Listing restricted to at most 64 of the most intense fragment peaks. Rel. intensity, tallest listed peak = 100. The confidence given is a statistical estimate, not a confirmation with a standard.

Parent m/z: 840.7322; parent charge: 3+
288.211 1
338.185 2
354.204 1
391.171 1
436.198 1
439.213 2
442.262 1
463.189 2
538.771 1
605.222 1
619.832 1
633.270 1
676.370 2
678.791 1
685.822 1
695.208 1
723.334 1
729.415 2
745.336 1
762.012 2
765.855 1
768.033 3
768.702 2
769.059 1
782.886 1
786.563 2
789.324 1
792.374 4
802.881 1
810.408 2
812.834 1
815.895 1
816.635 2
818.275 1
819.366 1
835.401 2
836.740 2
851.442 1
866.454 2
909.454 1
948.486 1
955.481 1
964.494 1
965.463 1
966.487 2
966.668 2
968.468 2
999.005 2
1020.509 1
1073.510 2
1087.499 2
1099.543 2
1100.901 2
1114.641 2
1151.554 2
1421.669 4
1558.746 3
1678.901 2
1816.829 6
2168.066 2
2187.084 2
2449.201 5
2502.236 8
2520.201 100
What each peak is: 2520.201: parent | 1816.829: y15 | 2449.201: y20 | 1421.669: y12 | 768.033: y19+++ | 2187.084: y18 | 1151.554: y19++ | 835.401: y14++ | 463.189: b4 | 1099.543: b9 | 1020.509: y17-H2O++ | 965.463: y16++ | 851.442: b7 | 538.771: y9++
Best hit: AFDEKLFTFHADIC(+57.02)TLPDTEK plus a sodium ion in place of a proton (+21.982 Da), site not determined (prob. 0.40)

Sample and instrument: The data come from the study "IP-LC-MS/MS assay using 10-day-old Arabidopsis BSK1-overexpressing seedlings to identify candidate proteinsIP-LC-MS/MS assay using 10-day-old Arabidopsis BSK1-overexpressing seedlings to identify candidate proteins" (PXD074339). Sample origin: Arabidopsis thaliana. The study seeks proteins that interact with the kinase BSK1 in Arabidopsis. Conditions of this sample: material: seedlings; time: 10 days; extract: anti-GFP immunoprecipitation. enzyme=trypsin. Fragmentation was carried out by CID, with timsTOF Pro as the instrument.